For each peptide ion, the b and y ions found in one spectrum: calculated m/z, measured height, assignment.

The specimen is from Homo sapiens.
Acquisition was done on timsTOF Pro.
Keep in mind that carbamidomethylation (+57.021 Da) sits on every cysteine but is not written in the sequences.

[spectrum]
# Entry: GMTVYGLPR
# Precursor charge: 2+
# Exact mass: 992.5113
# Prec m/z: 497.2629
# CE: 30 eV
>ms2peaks
272.172 (63.2) "y2"
442.277 (67.8) "y4"
605.341 (96.0) "y5"
704.409 (100.0) "y6"
805.457 (93.7) "y7"

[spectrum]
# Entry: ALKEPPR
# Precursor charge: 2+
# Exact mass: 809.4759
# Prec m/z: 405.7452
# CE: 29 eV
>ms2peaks
272.172 (42.9) "y2"
369.224 (85.4) "y3"
442.266 (22.3) "b4"
498.267 (34.4) "y4"
626.362 (100.0) "y5"
739.446 (31.6) "y6"

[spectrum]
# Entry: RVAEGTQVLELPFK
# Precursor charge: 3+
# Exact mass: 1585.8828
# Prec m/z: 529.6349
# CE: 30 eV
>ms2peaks
294.181 (40.6) "y2"
327.214 (41.1) "b3"
391.234 (100.0) "y3"
456.257 (91.8) "b4"
504.318 (5.3) "y4"
513.278 (63.3) "b5"
614.326 (13.5) "b6"
633.361 (42.0) "y5"
742.384 (65.2) "b7"
746.445 (51.7) "y6"
841.453 (25.6) "b8"
845.513 (29.5) "y7"
973.572 (21.7) "y8"

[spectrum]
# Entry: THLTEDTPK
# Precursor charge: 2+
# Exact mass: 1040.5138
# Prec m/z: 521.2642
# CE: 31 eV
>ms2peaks
239.114 (55.8) "b2"
345.213 (57.9) "y3"
352.198 (100.0) "b3"
453.246 (41.8) "b4"
460.240 (32.4) "y4"
582.288 (3.5) "b5"
589.283 (24.0) "y5"
690.330 (23.0) "y6"
697.315 (23.0) "b6"
798.363 (27.2) "b7"
803.415 (32.8) "y7"

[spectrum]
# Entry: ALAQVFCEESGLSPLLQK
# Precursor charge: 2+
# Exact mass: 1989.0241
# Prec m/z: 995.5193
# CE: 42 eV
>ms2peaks
384.224 (55.2) "b4"
483.293 (5.0) "b5"
685.424 (43.1) "y6"
790.392 (85.6) "b7"
855.530 (57.5) "y8"
942.562 (47.0) "y9"
1048.477 (35.9) "b9"
1192.530 (25.4) "b11"
1200.647 (34.8) "y11"
1305.614 (23.8) "b12"
1507.746 (100.0) "y13"

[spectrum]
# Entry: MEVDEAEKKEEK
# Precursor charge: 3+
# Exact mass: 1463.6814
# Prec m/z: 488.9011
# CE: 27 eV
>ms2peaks
261.090 (36.7) "b2"
405.198 (25.6) "y3"
431.237 (68.4) "y7²⁺"
495.759 (56.4) "y8²⁺"
533.293 (63.2) "y4"
553.272 (100.0) "y9²⁺"
595.274 (54.3) "b10²⁺"
602.806 (70.9) "y10²⁺"
661.388 (25.2) "y5"
667.328 (36.3) "y11²⁺"
790.430 (20.1) "y6"
861.468 (42.7) "y7"
990.510 (18.4) "y8"
1060.498 (38.5) "b9"
1105.537 (10.3) "y9"
1189.541 (9.4) "b10"

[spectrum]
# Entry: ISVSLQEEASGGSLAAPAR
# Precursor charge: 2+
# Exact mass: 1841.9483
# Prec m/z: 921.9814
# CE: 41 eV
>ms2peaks
343.209 (8.6) "y3"
414.246 (100.0) "y4"
799.442 (81.0) "y9"
886.452 (62.8) "b8"
886.474 (47.6) "y10"
957.489 (58.1) "b9"
1086.554 (96.2) "y12"
1215.596 (17.1) "y13"

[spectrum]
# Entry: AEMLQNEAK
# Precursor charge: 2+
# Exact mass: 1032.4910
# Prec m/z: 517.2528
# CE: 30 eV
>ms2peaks
332.127 (44.4) "b3"
347.193 (13.1) "y3"
461.235 (42.4) "y4"
573.270 (52.5) "b5"
589.294 (100.0) "y5"
702.378 (67.7) "y6"
816.356 (27.8) "b7"
833.419 (51.5) "y7"
962.461 (42.4) "y8"

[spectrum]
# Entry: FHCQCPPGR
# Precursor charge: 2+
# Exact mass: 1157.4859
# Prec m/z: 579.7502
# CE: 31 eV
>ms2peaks
285.135 (54.0) "b2"
426.246 (100.0) "y4"
573.224 (50.3) "b4"
586.277 (67.9) "y5"
714.335 (37.2) "y6"
733.254 (62.8) "b5"
830.307 (73.0) "b6"
874.366 (64.9) "y7"